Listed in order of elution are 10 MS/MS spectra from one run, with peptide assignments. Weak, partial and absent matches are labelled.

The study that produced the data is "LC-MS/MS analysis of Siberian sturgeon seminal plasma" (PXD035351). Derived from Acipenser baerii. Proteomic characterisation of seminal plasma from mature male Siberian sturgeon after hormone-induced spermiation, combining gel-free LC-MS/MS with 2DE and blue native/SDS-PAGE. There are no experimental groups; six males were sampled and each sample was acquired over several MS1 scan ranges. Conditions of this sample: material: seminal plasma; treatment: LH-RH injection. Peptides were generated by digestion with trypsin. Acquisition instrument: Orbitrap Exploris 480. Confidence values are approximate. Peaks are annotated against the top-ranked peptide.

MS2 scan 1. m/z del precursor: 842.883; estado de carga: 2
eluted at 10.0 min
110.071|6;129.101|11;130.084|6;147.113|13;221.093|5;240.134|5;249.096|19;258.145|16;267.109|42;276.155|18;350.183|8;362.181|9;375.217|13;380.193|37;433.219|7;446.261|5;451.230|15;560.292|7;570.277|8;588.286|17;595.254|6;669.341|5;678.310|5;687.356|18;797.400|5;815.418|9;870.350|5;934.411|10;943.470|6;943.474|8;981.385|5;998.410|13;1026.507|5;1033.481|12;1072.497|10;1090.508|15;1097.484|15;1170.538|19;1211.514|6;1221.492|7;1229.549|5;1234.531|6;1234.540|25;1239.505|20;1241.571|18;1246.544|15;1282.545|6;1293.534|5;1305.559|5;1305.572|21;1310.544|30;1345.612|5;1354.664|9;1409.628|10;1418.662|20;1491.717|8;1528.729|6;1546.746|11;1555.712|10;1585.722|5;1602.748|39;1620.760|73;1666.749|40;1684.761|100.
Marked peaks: nothing assigned
Candidate: no peptide assigned
Precursor neutral mass: 1683.751 Da

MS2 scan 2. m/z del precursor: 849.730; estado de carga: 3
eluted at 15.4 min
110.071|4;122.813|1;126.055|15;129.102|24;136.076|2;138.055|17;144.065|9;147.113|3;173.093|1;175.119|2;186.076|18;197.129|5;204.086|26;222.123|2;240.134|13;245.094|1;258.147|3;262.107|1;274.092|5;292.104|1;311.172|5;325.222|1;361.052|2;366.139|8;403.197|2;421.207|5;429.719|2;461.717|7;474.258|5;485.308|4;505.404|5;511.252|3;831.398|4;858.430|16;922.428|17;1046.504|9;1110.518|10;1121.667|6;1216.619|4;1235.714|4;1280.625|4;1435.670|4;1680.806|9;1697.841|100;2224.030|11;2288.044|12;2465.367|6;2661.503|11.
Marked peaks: 175.119 [y1 +R]; 922.428 [y8]; 461.717 [y8^2]; 1110.518 [y10 +ST]; 1280.625 [y12 +AV]; 2288.044 [y20]; 258.147 [b2 +EK]; 421.207 [b3 +Y]; 1435.670 [b12]; 858.430 [y8-CH4SO]; 429.719 [y8-CH4SO^2]; 1046.504 [y10-CH4SO]; 1216.619 [y12-CH4SO]; 2224.030 [y20-CH4SO]; 240.134 [b2-H2O]; 403.197 [b3-H2O]; 110.071 [immonium H]; 136.076 [immonium Y]
Candidate: EKYTC[+45.9877]TVKHEAVSTPM[+15.9949]SESISR with an M+2 precursor
Reliability: 80%
Other candidates: EKYTC[+45.9877]TVKHEAVSTP[+15.9949]MSESISR with an M+2 precursor, probability 10%
Positional isomers that this scan does not fully resolve.
Precursor neutral mass: 2546.168 Da (M+2 peak)

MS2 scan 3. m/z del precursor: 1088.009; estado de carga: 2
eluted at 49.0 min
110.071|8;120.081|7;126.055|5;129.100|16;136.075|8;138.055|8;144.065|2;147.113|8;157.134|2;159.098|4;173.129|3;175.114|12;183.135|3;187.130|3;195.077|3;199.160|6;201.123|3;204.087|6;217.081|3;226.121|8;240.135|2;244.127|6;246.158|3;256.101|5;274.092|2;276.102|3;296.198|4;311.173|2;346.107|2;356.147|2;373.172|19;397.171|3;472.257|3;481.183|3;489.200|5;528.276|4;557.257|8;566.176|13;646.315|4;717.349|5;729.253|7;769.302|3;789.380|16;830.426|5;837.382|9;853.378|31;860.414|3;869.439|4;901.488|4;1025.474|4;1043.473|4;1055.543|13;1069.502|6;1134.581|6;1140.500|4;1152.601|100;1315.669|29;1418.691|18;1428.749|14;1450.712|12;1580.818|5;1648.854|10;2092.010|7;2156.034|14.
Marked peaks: 246.158 [y2 +AR]; 472.257 [y4 +PE]; 646.315 [y6 +SS]; 717.349 [y7 +A]; 830.426 [y8 +L]; 1055.543 [y10 +PQ]; 528.276 [y10^2]; 1152.601 [y11 +P]; 1315.669 [y12 +Y]; 1428.749 [y13 +L]; 1648.854 [y15 +GY]; 1134.581 [y11-H2O]; 346.107 [b3-H2O]; 729.253 [b6-H2O]; 136.075 [immonium Y]
Candidate: Q[+0.9840]M[+15.9949]SYGYLYPPQLASSPEAR
Reliability: 60%
Other candidates: QM[+15.9949]SYGYLYPPQLASSPEAR with an M+1 precursor, probability 30%
A deamidated peptide is hard to tell from a heavier isotope of the unmodified one.
Precursor neutral mass: 2174.003 Da

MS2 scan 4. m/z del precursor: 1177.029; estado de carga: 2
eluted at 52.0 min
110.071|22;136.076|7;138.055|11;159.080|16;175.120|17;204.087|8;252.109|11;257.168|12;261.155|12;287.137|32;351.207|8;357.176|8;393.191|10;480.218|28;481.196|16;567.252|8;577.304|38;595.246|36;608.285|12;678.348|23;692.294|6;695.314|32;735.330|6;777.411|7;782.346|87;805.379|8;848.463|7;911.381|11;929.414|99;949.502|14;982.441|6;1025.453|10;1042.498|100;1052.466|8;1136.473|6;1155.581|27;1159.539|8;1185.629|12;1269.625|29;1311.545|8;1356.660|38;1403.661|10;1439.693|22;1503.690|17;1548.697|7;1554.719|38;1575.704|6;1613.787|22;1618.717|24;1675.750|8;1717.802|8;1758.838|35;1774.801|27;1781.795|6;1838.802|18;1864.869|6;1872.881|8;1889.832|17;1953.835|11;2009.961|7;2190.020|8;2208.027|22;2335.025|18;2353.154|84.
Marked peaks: 175.120 [y1 +R]; 393.191 [y3 +SM]; 480.218 [y4 +S]; 608.285 [y5 +Q]; 695.314 [y6 +S]; 782.346 [y7 +S]; 929.414 [y8 +F]; 1042.498 [y9 +L]; 1155.581 [y10 +I]; 1269.625 [y11 +N]; 1356.660 [y12 +S]; 1503.690 [y13 +M[+15.9949]]; 1618.717 [y14 +D]; 1781.795 [y15 +Y]; 1838.802 [y16 +G]; 1953.835 [y17 +D]; 287.137 [b3 +SAQ]; 735.330 [b7]; 1311.545 [b12]; 1439.693 [y13-CH4SO]; 1554.719 [y14-CH4SO]; 1774.801 [y16-CH4SO]; 1889.832 [y17-CH4SO]; 357.176 [int. QLD]; 136.076 [immonium Y]
Candidate: SAQLDGYDM[+15.9949]SNILFSSQSSMR
Reliability: 99%
Bonds covered: 17 of 20
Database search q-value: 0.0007
Precursor neutral mass: 2352.043 Da
Termini: one end was not made by the enzyme

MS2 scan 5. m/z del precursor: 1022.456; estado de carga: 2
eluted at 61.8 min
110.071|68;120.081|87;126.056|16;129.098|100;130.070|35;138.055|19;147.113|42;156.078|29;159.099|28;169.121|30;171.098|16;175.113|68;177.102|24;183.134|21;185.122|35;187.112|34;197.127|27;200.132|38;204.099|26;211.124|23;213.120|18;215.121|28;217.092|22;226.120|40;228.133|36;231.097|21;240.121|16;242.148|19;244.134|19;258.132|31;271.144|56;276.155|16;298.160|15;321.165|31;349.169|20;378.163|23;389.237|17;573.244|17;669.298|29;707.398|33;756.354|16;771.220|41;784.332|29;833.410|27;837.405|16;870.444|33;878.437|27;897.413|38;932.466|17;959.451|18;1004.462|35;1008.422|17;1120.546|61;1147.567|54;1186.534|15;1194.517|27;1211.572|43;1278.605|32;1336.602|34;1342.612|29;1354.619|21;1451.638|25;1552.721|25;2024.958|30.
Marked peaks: 669.298 [y5]; 784.332 [y6 +D]; 897.413 [y7 +L]; 1211.572 [y10 +SQV]; 1342.612 [y11 +M]; 228.133 [b2 +NL]; 573.244 [b5 +DTE]; 833.410 [y7-CH4SO]; 1147.567 [y10-CH4SO]; 120.081 [immonium F]
Candidate: NLDTEQMSQVLDAM[+15.9949]FER with an M+1 precursor
Reliability: 65%
Other candidates: NLDTEQ[+0.9840]MSQVLDAM[+15.9949]FER, probability 20%
A deamidated peptide is hard to tell from a heavier isotope of the unmodified one.
Precursor neutral mass: 2042.897 Da (M+1 peak)

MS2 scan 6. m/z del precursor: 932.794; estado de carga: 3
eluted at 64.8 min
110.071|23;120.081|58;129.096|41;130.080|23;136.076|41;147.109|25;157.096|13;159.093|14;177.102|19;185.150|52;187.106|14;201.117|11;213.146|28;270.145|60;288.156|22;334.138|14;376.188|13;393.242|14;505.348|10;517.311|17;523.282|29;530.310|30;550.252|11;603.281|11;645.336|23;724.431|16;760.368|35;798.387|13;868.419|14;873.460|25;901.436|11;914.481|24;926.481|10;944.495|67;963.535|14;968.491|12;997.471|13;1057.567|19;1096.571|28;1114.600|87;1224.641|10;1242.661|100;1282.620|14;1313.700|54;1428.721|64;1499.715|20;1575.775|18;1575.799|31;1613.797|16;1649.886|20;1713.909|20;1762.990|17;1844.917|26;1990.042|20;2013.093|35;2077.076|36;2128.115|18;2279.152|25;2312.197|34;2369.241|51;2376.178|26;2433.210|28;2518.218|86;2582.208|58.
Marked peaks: 1713.909 [y14]; 1990.042 [y16 +YL]; 2077.076 [y17 +S]; 1096.571 [y18^2 +D]; 2279.152 [y19 +S]; 2376.178 [y20 +P]; 2433.210 [y21 +G]; 2582.208 [y22 +C[+45.9877]]; 1762.990 [y15-CH4SO]; 2128.115 [y18-CH4SO]; 2312.197 [y20-CH4SO]; 2518.218 [y22-CH4SO]; 1282.620 [y22-H2O^2]; 136.076 [immonium Y]
Candidate: IVC[+45.9877]GPSDSYLVM[+15.9949]LQLERPAELNER with an M+2 precursor
Reliability: 50%
Other candidates: IVC[+45.9877]GPSDSYLVMLQLERP[+15.9949]AELNER with an M+2 precursor, probability 10%
Positional isomers that this scan does not fully resolve.
Precursor neutral mass: 2795.360 Da (M+2 peak)

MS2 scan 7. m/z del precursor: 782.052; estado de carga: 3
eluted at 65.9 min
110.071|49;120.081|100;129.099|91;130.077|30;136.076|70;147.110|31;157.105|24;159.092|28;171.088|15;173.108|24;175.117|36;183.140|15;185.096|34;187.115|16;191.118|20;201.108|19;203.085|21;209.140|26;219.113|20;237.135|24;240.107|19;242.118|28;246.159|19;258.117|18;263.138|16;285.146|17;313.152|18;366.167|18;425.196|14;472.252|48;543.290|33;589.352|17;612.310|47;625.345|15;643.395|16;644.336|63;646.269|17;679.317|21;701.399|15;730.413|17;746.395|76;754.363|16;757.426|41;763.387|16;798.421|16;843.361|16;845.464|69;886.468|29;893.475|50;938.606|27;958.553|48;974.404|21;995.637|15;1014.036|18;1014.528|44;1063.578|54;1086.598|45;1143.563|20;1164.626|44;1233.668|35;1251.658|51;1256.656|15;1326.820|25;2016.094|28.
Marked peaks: 175.117 [y1 +R]; 246.159 [y2 +A]; 472.252 [y4 +PE]; 543.290 [y5 +A]; 644.336 [y6 +T]; 757.426 [y7 +L]; 886.468 [y8 +E]; 1014.528 [y9 +Q]; 1143.563 [y10 +E]; 1256.656 [y11 +L]; 798.421 [y14^2 +PEI]; 219.113 [b2 +AF]; 974.404 [b9]; 263.138 [y5-H2O^2]; 191.118 [a2]; 120.081 [immonium F]
Candidate: AFVEEGDPEILEQELTAPEAR with an M+1 precursor
Reliability: 99%
Bonds covered: 13 of 20
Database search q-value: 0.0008
Precursor neutral mass: 2343.134 Da (M+1 peak)

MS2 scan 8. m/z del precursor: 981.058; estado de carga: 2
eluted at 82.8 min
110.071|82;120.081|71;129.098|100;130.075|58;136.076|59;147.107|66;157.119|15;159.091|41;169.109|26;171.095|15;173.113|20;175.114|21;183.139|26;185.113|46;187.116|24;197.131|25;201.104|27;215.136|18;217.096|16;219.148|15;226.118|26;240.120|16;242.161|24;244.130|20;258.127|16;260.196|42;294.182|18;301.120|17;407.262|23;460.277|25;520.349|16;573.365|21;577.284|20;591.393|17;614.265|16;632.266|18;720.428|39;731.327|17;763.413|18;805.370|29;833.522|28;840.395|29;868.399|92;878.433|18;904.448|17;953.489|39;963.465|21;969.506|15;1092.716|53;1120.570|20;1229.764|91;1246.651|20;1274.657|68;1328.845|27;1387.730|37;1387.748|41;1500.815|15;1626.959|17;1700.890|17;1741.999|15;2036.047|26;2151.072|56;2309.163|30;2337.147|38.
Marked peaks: 260.196 [y2 +LK]; 460.277 [y4 +AE]; 573.365 [y5 +L]; 1092.716 [y10]; 1229.764 [y11 +H]; 1328.845 [y12 +V]; 1741.999 [y16]; 632.266 [b6]; 731.327 [b7 +V]; 868.399 [b8 +H]; 1274.657 [b12]; 1387.748 [b13 +I]; 1500.815 [b14 +L]; 1700.890 [b16 +AE]; 614.265 [b6-H2O]; 963.465 [b9-H2O]; 294.182 [int. PPV]; 520.349 [int. PPVIL]; 110.071 [immonium H]
Candidate: MSN[+0.9840]GQLVHLPPVILAELK with an M+1 precursor
Reliability: 70%
Other candidates: MSNGQ[+0.9840]LVHLPPVILAELK with an M+1 precursor, probability 5%
Precursor neutral mass: 1960.101 Da (M+1 peak)

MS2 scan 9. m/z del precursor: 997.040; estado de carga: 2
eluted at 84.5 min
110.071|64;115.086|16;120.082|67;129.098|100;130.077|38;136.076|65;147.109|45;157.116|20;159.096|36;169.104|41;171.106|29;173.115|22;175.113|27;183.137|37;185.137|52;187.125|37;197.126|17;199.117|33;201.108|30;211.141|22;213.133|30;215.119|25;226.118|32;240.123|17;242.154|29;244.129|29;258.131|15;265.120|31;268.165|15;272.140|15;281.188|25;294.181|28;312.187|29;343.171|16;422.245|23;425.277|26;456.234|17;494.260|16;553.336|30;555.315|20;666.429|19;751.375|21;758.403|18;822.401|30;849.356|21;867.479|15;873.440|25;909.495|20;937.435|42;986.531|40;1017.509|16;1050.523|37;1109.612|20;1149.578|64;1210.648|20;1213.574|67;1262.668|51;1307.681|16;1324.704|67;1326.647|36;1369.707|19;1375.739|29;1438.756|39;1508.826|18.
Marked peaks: 494.260 [y4]; 751.375 [y7 +GAE]; 822.401 [y8 +A]; 937.435 [y9 +D]; 1050.523 [y10 +I]; 1213.574 [y11 +Y]; 1326.647 [y12 +L]; 242.154 [b3 +IGA]; 553.336 [b6 +PTL]; 666.429 [b7 +L]; 758.403 [y8-CH4SO]; 873.440 [y9-CH4SO]; 1149.578 [y11-CH4SO]; 1262.668 [y12-CH4SO]; 422.245 [b5-H2O]; 226.118 [int. GAP]; 425.277 [int. PTLL]; 136.076 [immonium Y]
Candidate: IGAPTLLLYIDAGAETM[+15.9949]VK with an M+1 precursor
Reliability: 99%
Bonds covered: 9 of 18
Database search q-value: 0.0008
Precursor neutral mass: 1992.065 Da (M+1 peak)

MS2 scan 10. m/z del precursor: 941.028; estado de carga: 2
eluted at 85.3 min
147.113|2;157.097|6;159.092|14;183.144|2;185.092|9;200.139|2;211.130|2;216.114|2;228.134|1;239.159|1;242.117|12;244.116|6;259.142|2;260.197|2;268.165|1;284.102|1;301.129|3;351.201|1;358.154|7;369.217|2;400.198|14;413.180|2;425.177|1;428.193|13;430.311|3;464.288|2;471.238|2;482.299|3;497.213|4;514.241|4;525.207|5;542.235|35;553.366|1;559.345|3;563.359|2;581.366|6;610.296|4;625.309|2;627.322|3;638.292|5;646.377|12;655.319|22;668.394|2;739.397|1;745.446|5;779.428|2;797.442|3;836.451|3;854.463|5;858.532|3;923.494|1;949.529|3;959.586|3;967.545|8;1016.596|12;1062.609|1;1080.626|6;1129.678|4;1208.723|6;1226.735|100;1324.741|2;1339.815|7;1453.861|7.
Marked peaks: 147.113 [y1 +K]; 260.197 [y2 +L]; 559.345 [y5 +EGI]; 646.377 [y6 +S]; 745.446 [y7 +V]; 858.532 [y8 +L]; 1016.596 [y10 +GT]; 1129.678 [y11 +I]; 1226.735 [y12 +P]; 1339.815 [y13 +I]; 1453.861 [y14 +N]; 185.092 [b2 +[+26.0157]-SA]; 242.117 [b3 +G]; 428.193 [b4 +W]; 542.235 [b5 +N]; 655.319 [b6 +I]; 1208.723 [y12-H2O]; 525.207 [b5-NH3]; 638.292 [b6-NH3]; 157.097 [a2]; 400.198 [a4]; 514.241 [a5]; 627.322 [a6]; 200.139 [int. NI-CO]; 228.134 [int. NI]; 268.165 [int. PIG]; 301.129 [int. WN]; 471.238 [int. GWNI]; 482.299 [int. PIGTL]; 581.366 [int. PIGTLV]; 159.092 [immonium W]
Candidate: [+26.0157]-SAGWNIPIGTLVSEGILK
Reliability: 90%
Bonds covered: 13 of 17
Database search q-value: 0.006
Precursor neutral mass: 1880.041 Da